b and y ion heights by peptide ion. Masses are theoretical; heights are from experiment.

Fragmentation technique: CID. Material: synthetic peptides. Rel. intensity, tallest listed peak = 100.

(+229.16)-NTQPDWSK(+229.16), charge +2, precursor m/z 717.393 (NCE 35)
[
344.213; I=13 "b1",
376.276; I=11 "y1",
445.261; I=12 "b2",
463.308; I=12 "y2",
545.790; I=11 "y7^2",
573.319; I=48 "b3",
649.387; I=100 "y3",
670.372; I=2 "b4",
764.414; I=4 "y4",
785.399; I=84 "b5",
861.467; I=78 "y5",
971.478; I=8 "b6",
989.525; I=5 "y6",
1058.510; I=4 "b7",
1090.573; I=12 "y7"
]

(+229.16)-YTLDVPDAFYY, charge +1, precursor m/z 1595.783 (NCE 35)
[
494.281; I=3 "b2",
607.365; I=5 "b3",
722.392; I=100 "b4",
775.330; I=4 "y6",
821.461; I=74 "b5",
874.398; I=2 "y7",
918.513; I=2 "b6",
1033.540; I=49 "b7",
1104.578; I=20 "b8",
1251.646; I=36 "b9",
1414.709; I=35 "b10"
]

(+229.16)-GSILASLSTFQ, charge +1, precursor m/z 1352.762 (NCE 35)
[
487.308; I=29 "b3",
600.392; I=86 "b4",
671.429; I=90 "b5",
758.461; I=90 "b6",
871.545; I=79 "b7",
958.577; I=100 "b8",
979.546; I=6 "y9",
1059.625; I=40 "b9",
1206.693; I=84 "b10"
]

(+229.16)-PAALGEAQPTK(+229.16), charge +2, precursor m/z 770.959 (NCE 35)
[
327.223; I=2 "b1",
376.276; I=37 "y1",
398.260; I=20 "b2",
469.297; I=39 "b3",
477.323; I=12 "y2",
480.272; I=3 "y7^2",
572.332; I=2 "y9^2",
574.376; I=100 "y3",
582.381; I=39 "b4",
639.403; I=27 "b5",
702.435; I=47 "y4",
773.472; I=2 "y5",
839.482; I=58 "b7",
902.514; I=15 "y6",
959.536; I=58 "y7",
967.541; I=75 "b8",
1064.594; I=8 "b9",
1072.620; I=29 "y8",
1143.657; I=15 "y9",
1165.641; I=17 "b10",
1214.694; I=3 "y10"
]

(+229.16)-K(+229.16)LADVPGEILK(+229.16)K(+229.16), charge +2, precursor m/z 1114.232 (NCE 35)
[
376.276; I=4 "y1",
573.387; I=2 "y6^2",
587.428; I=12 "b1",
671.447; I=4 "y8^2",
691.426; I=2 "b9^2",
700.512; I=7 "b2",
733.534; I=9 "y2",
747.968; I=1 "b10^2",
771.549; I=10 "b3",
846.618; I=7 "y3",
886.576; I=100 "b4",
926.597; I=18 "b11^2",
959.702; I=7 "y4",
985.645; I=30 "b5",
1082.697; I=2 "b6",
1139.719; I=2 "b7",
1145.766; I=4 "y6",
1242.819; I=41 "y7",
1268.761; I=5 "b8",
1341.887; I=60 "y8",
1381.846; I=6 "b9",
1456.914; I=4 "y9",
1494.930; I=5 "b10",
1527.951; I=4 "y10",
1641.035; I=5 "y11",
1852.188; I=4 "b11"
]